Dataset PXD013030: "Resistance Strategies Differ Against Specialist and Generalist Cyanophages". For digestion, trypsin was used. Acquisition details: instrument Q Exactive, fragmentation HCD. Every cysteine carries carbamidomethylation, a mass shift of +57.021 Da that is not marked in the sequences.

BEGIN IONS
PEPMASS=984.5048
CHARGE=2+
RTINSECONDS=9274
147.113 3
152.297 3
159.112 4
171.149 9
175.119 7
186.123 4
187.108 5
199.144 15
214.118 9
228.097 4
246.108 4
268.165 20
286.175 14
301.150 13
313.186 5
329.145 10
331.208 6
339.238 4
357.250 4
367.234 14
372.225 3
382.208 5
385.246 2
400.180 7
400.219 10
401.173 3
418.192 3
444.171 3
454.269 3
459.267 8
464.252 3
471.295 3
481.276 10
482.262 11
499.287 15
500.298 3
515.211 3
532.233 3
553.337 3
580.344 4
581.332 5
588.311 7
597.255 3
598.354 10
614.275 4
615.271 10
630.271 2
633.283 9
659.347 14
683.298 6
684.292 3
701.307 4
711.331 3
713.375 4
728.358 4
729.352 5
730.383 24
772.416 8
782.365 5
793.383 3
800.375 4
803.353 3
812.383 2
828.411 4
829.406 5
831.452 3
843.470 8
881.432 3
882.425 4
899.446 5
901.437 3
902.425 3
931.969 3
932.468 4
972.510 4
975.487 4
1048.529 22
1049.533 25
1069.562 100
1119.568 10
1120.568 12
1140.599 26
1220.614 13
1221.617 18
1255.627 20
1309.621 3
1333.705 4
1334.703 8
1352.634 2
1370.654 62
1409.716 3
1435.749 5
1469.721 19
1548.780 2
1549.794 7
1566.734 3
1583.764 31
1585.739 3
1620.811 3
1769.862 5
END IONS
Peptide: VVSVNVDDAPEIAAEQGVR 0.99
Modifications: none
Molecular formula: C83H138N24O31
Error: -0.5 ppm
Share of listed intensity explained: 70%
Observed mass: 1966.995 Da
Order not fixed by the main ion series: G17-V18
Matched peaks:
* 159.112 = int(VS-CO)
* 171.149 = a2
* 175.119 = y1
* 186.123 = int(VN-CO)
* 187.108 = int(VS)
* 199.144 = b2
* 214.118 = int(VN)
* 268.165 = b3-H2O
* 286.175 = b3
* 301.150 = int(SVN)
* 313.186 = int(VNV)
* 329.145 = int(NVD)
* 331.208 = y3
* 357.250 = a4
* 367.234 = b4-H2O
* 385.246 = b4
* 400.180 = int(AAEQ)
* 400.219 = int(VSVN)
* 444.171 = int(NVDD)
* 459.267 = y4
* 471.295 = a5
* 481.276 = b5-H2O
* 482.262 = b5-NH3
* 499.287 = b5
* 580.344 = b6-H2O
* 581.332 = b6-NH3
* 588.311 = y5
* 598.354 = b6
* 659.347 = y6
* 713.375 = b7
* 730.383 = y7
* 828.411 = b8
* 843.470 = y8
* 881.432 = b9-H2O
* 882.425 = b9-NH3
* 899.446 = b9
* 972.510 = y9
* 1069.562 = y10
* 1140.599 = y11
* 1220.614 = b12-H2O
* 1221.617 = b12-H2O M+1
* 1255.627 = y12
* 1352.634 = y13-H2O
* 1370.654 = y13
* 1469.721 = y14
* 1566.734 = y15-NH3
* 1583.764 = y15
* 1769.862 = y17